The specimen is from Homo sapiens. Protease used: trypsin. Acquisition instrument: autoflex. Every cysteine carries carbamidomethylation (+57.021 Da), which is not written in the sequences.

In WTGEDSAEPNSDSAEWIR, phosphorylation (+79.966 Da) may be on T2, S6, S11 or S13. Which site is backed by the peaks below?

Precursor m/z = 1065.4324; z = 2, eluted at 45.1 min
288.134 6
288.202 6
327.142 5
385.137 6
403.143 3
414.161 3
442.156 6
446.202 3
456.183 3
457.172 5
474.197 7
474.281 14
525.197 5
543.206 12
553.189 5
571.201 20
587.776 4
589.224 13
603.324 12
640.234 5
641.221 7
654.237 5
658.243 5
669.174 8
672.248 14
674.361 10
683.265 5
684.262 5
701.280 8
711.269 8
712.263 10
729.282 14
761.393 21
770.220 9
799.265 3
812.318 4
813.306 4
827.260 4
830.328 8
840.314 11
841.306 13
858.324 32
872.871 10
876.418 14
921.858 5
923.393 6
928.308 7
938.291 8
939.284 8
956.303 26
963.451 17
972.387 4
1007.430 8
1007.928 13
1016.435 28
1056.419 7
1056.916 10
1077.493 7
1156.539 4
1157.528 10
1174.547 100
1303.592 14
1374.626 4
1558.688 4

The assignment to S6 agrees with b2 at 288.134, b4 at 474.197 and b5 at 589.224, while the assignment to T2 does not. What is seen for b8 at 956.303, y8 at 963.451 and y10 at 1174.547 fits S6 and does not fit S11. S6 accounts for y6 at 761.393, b8 at 956.303 and y10 at 1174.547, which S13 cannot do. The site turns out to be S6: WTGEDS(ph)AEPNSDSAEWIR.

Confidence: confident
Peak identities: 288.202 is y2; 474.281 is y3; 603.324 is y4; 674.361 is y5; 761.393 is y6; 876.418 is y7; 963.451 is y8; 1077.493 is y9; 1174.547 is y10; 587.776 is y10²⁺; 1303.592 is y11; 1374.626 is y12; 921.858 is y16²⁺; 972.387 is y17²⁺; 288.134 is b2; 474.197 is b4; 589.224 is b5; 827.260 is b7; 956.303 is b8; 1156.539 is y10-H2O; 1157.528 is y10-NH3; 1558.688 is y14-H3PO4; 872.871 is y16-H3PO4²⁺; 923.393 is y17-H3PO4²⁺; 327.142 is b3-H2O; 456.183 is b4-H2O; 658.243 is b6-H3PO4; 729.282 is b7-H3PO4; 858.324 is b8-H3PO4; 938.291 is b8-H2O; 446.202 is a4; 799.265 is a7; 928.308 is a8; 1016.435 is p-H3PO4²⁺; 1056.419 is p-H2O²⁺; 1056.916 is p-NH3²⁺; 403.143 is int(TGED); 414.161 is int(PNSD)